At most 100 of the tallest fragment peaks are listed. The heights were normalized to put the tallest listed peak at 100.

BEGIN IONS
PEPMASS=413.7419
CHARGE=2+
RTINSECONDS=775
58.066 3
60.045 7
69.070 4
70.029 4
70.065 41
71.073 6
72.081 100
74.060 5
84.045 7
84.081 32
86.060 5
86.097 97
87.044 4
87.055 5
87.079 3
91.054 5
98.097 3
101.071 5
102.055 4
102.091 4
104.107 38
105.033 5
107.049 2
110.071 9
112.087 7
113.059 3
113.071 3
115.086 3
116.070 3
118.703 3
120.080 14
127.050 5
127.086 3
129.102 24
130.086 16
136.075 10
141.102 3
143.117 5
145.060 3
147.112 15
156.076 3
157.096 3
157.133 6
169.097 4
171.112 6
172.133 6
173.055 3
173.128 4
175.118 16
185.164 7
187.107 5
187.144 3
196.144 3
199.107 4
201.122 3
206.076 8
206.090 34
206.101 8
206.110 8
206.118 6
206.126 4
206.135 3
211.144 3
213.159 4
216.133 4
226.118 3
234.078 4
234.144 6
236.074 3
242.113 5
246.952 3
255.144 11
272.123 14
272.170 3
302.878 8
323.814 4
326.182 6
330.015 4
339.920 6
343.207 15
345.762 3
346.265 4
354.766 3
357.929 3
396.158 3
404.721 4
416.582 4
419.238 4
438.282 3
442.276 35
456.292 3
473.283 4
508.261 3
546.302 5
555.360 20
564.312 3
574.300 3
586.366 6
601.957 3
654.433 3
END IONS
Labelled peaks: 70.065 (imm P) | 72.081 (imm V) | 86.097 (imm L/I) | 112.087 (imm R-NH3) | 141.102 (int. AP-CO) | 143.117 (int. VA-CO) | 145.060 (a2) | 169.097 (int. AP) | 171.112 (int. VA) | 173.055 (b2) | 175.118 (y1) | 185.164 (int. VL-CO) | 213.159 (int. VL) | 255.144 (y2-NH3) | 272.123 (b3) | 272.170 (y2) | 326.182 (y3-NH3) | 343.207 (y3) | 442.276 (y4) | 555.360 (y5) | 654.433 (y6)
Call: GDVLVAPR (0.99)
Modified residues: none
Monoisotopic mass: 825.4709 Da
Error: -1.9 ppm
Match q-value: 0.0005
Protein: Mitochondrial tRNA-specific 2-thiouridylase 1 (Trmu, Q9DAT5)
Position in protein: 287-294
Protein's organism: Mus musculus
Residues the ladder does not order: G1-D2

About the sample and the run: Organism(s): Mus musculus. Recorded for this sample: treatment: anti-DBT antibody pull-down. Protein cleavage by trypsin. For these measurements the instrument was Q Exactive and fragmentation was done by HCD.